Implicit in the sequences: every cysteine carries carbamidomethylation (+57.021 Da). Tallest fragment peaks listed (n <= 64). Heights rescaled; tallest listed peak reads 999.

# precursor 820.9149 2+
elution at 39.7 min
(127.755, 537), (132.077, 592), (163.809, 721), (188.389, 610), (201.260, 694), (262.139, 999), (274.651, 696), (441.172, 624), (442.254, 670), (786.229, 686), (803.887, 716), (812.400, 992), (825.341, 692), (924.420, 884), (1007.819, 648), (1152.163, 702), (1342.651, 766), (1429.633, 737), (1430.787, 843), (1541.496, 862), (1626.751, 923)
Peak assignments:
262.139,y2
812.400,parent-NH3 2+
924.420,b8
825.341,b7
441.172,b4-H2O
First choice: NQSEHTQVQTLLDK, probability 60%

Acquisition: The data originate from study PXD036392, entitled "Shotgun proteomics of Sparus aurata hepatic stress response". The sample derives from Sparus aurata. Sample conditions: material: liver; trial: overcrowding; time: 54 days. Protease for the digest: trypsin. Recorded on Q Exactive.